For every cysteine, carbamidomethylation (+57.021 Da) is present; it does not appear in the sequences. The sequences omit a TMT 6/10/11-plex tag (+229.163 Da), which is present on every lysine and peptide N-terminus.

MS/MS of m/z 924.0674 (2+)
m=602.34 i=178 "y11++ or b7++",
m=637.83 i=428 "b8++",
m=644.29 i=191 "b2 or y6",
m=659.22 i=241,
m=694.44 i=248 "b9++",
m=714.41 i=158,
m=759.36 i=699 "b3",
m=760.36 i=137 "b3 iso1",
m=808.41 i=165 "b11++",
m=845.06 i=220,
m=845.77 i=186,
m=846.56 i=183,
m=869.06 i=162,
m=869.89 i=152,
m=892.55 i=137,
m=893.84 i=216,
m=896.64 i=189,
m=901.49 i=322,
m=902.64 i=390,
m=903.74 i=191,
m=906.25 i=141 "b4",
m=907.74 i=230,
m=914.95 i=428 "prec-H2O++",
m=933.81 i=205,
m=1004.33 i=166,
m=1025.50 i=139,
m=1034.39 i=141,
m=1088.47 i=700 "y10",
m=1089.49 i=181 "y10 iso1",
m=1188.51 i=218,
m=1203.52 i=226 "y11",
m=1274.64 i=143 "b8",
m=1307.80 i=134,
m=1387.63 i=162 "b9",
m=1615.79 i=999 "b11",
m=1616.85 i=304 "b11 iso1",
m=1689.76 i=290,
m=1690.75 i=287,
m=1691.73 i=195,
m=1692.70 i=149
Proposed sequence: GKDFLALALLDGR
ID confidence: near certain
Mods: only the fixed ones
Calculated mass: 1846.1082 Da
Share of listed intensity explained: 52%
Bond coverage: 6 of 12
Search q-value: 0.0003
Protein: Agrin (AGRN, O00468)
Location: 1417-1429
Protein's organism: Homo sapiens
Measured neutral mass: 1846.120 Da
Order taken from the database: G1-K2, L5-A8, L10-D11, G12-R13

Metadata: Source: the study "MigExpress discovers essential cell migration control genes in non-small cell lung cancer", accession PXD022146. The sample derives from Homo sapiens. Experimental condition: material: cultured cells (cell lysate); medium: RPMI with 10% FBS. The proteins underwent trypsin digestion. The fragmentation method was CID, and the measurements were made on Orbitrap Fusion Lumos. Expect fragment mass errors of up to 0.5 m/z.